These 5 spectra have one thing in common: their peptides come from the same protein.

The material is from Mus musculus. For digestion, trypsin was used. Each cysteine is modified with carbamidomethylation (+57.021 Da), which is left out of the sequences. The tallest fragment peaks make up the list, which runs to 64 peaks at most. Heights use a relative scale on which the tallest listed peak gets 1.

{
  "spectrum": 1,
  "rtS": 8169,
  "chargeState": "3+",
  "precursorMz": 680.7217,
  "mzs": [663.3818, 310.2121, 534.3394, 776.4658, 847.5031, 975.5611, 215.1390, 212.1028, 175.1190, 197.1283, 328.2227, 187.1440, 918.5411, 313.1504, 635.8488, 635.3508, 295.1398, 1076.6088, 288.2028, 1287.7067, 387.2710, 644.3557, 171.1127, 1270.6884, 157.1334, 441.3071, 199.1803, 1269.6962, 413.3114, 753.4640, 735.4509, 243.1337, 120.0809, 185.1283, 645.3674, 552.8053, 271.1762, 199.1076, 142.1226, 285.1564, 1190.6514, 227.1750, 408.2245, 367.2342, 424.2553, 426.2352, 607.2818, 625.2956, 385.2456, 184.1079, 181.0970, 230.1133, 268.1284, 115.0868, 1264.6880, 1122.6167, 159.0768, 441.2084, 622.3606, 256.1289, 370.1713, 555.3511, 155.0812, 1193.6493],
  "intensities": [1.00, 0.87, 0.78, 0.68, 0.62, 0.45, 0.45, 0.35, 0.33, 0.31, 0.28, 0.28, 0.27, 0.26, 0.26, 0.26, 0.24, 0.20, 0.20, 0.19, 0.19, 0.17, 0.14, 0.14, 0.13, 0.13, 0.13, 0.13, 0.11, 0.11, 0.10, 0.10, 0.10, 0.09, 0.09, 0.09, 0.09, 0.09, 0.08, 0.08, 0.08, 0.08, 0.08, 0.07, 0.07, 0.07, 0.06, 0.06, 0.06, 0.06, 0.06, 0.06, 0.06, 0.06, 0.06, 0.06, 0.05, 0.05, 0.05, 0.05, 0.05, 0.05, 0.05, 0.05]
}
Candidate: LTLLGGPTPNTGAALEFVLR
Est. probability: 99%
Explained peaks: 663.3818 is y5, 310.2121 is b3-H2O, 534.3394 is y4, 776.4658 is y6, 847.5031 is y7, 975.5611 is y9, 215.1390 is b2, 212.1028 is internal-PN, 175.1190 is y1, 197.1283 is b2-H2O, 328.2227 is b3, 187.1440 is a2, 918.5411 is y8, 313.1504 is internal-TPN, 635.8488 is y12-NH3 2+, 635.3508 is y12-H2O 2+, 295.1398 is internal-TPN-H2O, 1076.6088 is y10, 288.2028 is y2, 1287.7067 is y12, 387.2710 is y3, 644.3557 is y12 2+, 171.1127 is internal-LG, 1270.6884 is y12-NH3, 157.1334 is internal-AL-CO, 441.3071 is b4, 199.1803 is internal-LL-CO, 1269.6962 is y12-H2O, 413.3114 is a4, 243.1337 is internal-LE, 120.0809 is Imm-F, 185.1283 is internal-AL, 645.3674 is y5-H2O, 271.1762 is y2-NH3, 199.1076 is internal-PT, 1190.6514 is y11, 227.1750 is internal-LL, 424.2553 is y7 2+, 385.2456 is internal-TLLG, 184.1079 is internal-PN-CO, 181.0970 is internal-PT-H2O, 230.1133 is internal-TGA, 1264.6880 is b14, 1122.6167 is b12, 159.0768 is internal-TG, 441.2084 is internal-PNTGA, 256.1289 is internal-GPT, 370.1713 is internal-PNTG, 555.3511 is b6, 155.0812 is internal-GP, 1193.6493 is b13

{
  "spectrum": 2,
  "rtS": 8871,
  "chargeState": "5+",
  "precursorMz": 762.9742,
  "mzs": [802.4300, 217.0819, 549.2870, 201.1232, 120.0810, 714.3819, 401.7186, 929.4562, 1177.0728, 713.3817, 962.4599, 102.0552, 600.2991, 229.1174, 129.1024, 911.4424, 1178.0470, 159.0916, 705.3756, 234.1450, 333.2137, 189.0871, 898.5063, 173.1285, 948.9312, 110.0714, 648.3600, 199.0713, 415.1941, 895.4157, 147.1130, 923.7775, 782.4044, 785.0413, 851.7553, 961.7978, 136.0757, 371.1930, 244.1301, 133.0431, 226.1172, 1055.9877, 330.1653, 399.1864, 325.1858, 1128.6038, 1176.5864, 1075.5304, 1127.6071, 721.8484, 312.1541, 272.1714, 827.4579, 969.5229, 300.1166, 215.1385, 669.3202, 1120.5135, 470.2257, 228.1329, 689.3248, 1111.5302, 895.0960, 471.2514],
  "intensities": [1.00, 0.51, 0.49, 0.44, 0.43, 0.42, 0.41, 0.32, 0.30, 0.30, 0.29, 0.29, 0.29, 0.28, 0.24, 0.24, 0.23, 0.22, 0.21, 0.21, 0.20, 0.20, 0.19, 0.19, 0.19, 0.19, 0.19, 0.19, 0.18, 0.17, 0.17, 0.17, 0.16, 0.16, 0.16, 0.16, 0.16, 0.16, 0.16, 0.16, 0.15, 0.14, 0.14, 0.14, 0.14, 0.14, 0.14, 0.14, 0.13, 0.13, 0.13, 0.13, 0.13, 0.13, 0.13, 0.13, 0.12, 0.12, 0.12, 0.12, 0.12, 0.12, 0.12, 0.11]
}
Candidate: VGSVQELSELSETVLETLHDAMHETLCPGVTDVSK
Est. probability: 99%
Explained peaks: 802.4300 is y8, 217.0819 is internal-SE, 549.2870 is y5, 201.1232 is internal-LS, 401.7186 is y8 2+, 929.4562 is b9, 1177.0728 is y21 2+, 713.3817 is b7, 962.4599 is y9, 102.0552 is Imm-E, 600.2991 is b6, 129.1024 is a2, 911.4424 is b9-H2O, 705.3756 is y7, 234.1450 is y2, 333.2137 is y3, 189.0871 is internal-SE-CO, 173.1285 is internal-LS-CO, 948.9312 is y17 2+, 110.0714 is Imm-H, 648.3600 is y6, 199.0713 is internal-SE-H2O, 147.1130 is y1, 923.7775 is y25 3+, 782.4044 is b8-H2O, 785.0413 is y21 3+, 851.7553 is y23 3+, 371.1930 is internal-QEL, 244.1301 is b3, 133.0431 is Imm-C(cam), 226.1172 is b3-H2O, 1055.9877 is y19 2+, 330.1653 is internal-ELS, 325.1858 is b4-H2O, 1176.5864 is y11, 1075.5304 is y10, 721.8484 is y13 2+, 312.1541 is internal-ELS-H2O, 215.1385 is internal-TL, 1120.5135 is y20 2+, 470.2257 is internal-PGVTD, 228.1329 is internal-VQ, 1111.5302 is y20-H2O 2+, 471.2514 is b5
Probable second peptide in the scan: VEWIAAVTFAAGTAALGYLAYK (3+), giving 229.1174 is b2, 415.1941 is b3, 714.3819 is y6, 898.5063 is y8, 1127.6071 is y11

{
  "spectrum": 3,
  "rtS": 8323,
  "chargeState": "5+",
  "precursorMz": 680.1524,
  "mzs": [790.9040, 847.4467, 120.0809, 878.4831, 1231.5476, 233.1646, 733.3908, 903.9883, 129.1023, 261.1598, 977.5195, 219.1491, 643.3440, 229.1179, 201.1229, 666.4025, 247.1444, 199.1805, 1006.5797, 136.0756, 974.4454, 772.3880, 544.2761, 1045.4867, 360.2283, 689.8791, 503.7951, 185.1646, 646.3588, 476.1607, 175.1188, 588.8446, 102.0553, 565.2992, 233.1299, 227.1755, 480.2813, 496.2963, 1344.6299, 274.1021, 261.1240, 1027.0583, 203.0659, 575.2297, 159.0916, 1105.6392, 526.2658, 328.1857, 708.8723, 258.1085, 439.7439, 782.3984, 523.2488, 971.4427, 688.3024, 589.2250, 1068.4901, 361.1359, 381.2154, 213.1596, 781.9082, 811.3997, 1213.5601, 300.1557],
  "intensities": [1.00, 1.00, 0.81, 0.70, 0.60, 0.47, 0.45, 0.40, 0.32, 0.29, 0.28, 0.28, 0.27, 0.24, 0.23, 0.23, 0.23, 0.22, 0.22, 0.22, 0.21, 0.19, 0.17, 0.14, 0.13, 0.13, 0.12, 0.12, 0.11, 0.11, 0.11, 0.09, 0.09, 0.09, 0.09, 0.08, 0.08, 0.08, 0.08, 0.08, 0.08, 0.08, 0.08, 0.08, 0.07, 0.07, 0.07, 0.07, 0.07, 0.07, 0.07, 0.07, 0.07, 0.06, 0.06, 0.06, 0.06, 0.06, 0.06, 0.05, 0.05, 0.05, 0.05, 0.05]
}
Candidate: YPPSVVESDAADIVFLIDSSDAVKPDGIAHIR
Est. probability: 95%
Explained peaks: 790.9040 is y15 2+, 847.4467 is y16 2+, 120.0809 is Imm-F, 878.4831 is y8, 1231.5476 is b12, 233.1646 is internal-FL-CO, 733.3908 is y14 2+, 903.9883 is y17 2+, 261.1598 is internal-FL, 977.5195 is y18 2+, 219.1491 is internal-VF-CO, 643.3440 is b6, 229.1179 is internal-VE, 201.1229 is internal-VE-CO, 666.4025 is y6, 247.1444 is internal-VF, 199.1805 is internal-LI-CO, 1006.5797 is y9, 136.0756 is Imm-Y, 974.4454 is b9, 772.3880 is b7, 544.2761 is b5, 1045.4867 is b10, 360.2283 is internal-IVF, 689.8791 is y13 2+, 503.7951 is y9 2+, 185.1646 is internal-IV-CO, 646.3588 is y12 2+, 175.1188 is y1, 588.8446 is y11 2+, 102.0553 is Imm-E, 565.2992 is y16 3+, 233.1299 is a2, 227.1755 is internal-LI, 480.2813 is internal-PPSVV, 496.2963 is y4, 1344.6299 is b13, 274.1021 is internal-SDA, 261.1240 is b2, 1027.0583 is y19 2+, 203.0659 is internal-SD, 1105.6392 is y10, 526.2658 is b5-H2O, 328.1857 is internal-VVE, 258.1085 is internal-DAA, 439.7439 is y8 2+, 782.3984 is y15-NH3 2+, 361.1359 is internal-SSDA, 381.2154 is internal-PPSV, 213.1596 is internal-IV, 300.1557 is internal-ADI

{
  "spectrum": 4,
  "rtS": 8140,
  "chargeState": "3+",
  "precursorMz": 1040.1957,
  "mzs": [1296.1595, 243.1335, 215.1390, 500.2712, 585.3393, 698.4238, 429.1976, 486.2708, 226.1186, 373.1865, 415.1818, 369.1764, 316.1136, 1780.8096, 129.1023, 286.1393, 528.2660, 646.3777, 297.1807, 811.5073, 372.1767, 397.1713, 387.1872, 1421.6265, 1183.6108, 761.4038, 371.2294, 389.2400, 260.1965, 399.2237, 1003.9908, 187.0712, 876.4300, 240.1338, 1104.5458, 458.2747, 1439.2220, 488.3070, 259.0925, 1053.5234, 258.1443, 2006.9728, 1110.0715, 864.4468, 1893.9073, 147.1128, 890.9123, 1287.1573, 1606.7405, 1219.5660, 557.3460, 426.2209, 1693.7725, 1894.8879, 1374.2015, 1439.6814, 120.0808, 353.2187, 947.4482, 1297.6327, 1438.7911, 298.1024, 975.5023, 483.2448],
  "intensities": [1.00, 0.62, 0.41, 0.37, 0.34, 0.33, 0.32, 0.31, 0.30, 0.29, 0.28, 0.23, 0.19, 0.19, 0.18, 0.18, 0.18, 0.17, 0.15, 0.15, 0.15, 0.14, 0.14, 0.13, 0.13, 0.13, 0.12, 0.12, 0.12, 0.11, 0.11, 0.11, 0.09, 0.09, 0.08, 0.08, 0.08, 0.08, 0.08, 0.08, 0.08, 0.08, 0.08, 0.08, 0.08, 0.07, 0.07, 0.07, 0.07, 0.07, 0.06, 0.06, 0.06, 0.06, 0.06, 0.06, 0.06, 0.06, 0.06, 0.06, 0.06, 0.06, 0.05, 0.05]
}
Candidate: IEEGVPQFLVLISSGKSDDEVDDSAVELK
Est. probability: 99%
Explained peaks: 1296.1595 is y24 2+, 243.1335 is b2, 215.1390 is a2, 500.2712 is a5, 585.3393 is internal-PQFLV, 698.4238 is internal-PQFLVL, 429.1976 is b4, 486.2708 is internal-PQFL, 226.1186 is internal-PQ, 373.1865 is internal-PQF, 415.1818 is internal-EEGV, 316.1136 is internal-EEG, 1780.8096 is y17, 129.1023 is y1-H2O, 286.1393 is internal-EGV, 528.2660 is b5, 646.3777 is y6, 372.1767 is b3, 387.1872 is internal-SAVE, 1421.6265 is y13, 1183.6108 is y22 2+, 761.4038 is y7, 371.2294 is y3-H2O, 389.2400 is y3, 260.1965 is y2, 1003.9908 is y19 2+, 187.0712 is internal-EG, 876.4300 is y8, 240.1338 is internal-SAV-H2O, 1104.5458 is y10, 488.3070 is y4, 259.0925 is internal-EE, 1053.5234 is y20 2+, 258.1443 is internal-SAV, 2006.9728 is y19, 1110.0715 is y21 2+, 1893.9073 is y18, 147.1128 is y1, 890.9123 is y17 2+, 1287.1573 is y24-H2O 2+, 1606.7405 is y15, 1219.5660 is y11, 1693.7725 is y16, 1374.2015 is y26 2+, 120.0808 is Imm-F, 947.4482 is y18 2+, 298.1024 is internal-EEG-H2O, 975.5023 is y9

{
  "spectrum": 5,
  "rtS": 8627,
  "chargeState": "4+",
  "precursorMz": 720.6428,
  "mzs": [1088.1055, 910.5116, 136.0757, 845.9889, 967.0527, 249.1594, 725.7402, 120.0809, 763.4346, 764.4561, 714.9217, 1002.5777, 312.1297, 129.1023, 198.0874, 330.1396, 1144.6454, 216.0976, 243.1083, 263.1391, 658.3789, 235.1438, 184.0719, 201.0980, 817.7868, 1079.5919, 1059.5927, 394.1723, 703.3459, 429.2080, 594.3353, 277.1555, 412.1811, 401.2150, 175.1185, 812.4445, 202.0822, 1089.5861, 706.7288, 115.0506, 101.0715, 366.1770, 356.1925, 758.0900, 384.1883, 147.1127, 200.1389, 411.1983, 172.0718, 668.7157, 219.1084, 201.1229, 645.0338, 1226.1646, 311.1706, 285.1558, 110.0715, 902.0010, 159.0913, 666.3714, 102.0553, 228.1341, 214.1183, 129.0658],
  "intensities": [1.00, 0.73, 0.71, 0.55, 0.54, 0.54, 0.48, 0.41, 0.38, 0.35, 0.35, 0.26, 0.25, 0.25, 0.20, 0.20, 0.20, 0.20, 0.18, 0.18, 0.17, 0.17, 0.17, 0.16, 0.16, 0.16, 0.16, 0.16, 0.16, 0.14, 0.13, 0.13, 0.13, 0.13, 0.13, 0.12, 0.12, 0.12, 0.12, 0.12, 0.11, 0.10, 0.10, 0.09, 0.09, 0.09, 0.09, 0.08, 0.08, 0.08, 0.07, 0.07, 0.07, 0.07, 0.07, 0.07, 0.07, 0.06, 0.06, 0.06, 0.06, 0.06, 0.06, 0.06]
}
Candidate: GGSQVYIGNALEYVLKNIFQRPLGSR
Est. probability: 99%
Explained peaks: 1088.1055 is y19 2+, 910.5116 is y15 2+, 136.0757 is Imm-Y, 845.9889 is y14 2+, 967.0527 is y16 2+, 249.1594 is internal-YI-CO, 725.7402 is y19 3+, 120.0809 is Imm-F, 763.4346 is y20 3+, 764.4561 is y13 2+, 714.9217 is y12 2+, 1002.5777 is y17 2+, 312.1297 is b4-H2O, 198.0874 is internal-SQ-H2O, 330.1396 is b4, 1144.6454 is y20 2+, 216.0976 is internal-SQ, 243.1083 is internal-GNA, 263.1391 is internal-VY, 658.3789 is y11 2+, 235.1438 is internal-VY-CO, 184.0719 is b3-H2O, 817.7868 is y21 3+, 1079.5919 is y19-NH3 2+, 1059.5927 is y18 2+, 429.2080 is b5, 594.3353 is y10 2+, 277.1555 is internal-YI, 412.1811 is b5-NH3, 401.2150 is a5, 175.1185 is y1, 202.0822 is b3, 706.7288 is y18 3+, 115.0506 is b2, 101.0715 is Imm-Q, 356.1925 is internal-IGNA, 200.1389 is internal-QV-CO, 411.1983 is b5-H2O, 172.0718 is internal-GN, 668.7157 is y17 3+, 645.0338 is y16 3+, 1226.1646 is y21 2+, 285.1558 is internal-IGN, 902.0010 is y15-NH3 2+, 102.0553 is Imm-E, 228.1341 is internal-QV

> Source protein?
Collagen alpha-3(VI) chain (Col6a3, E9PWQ3).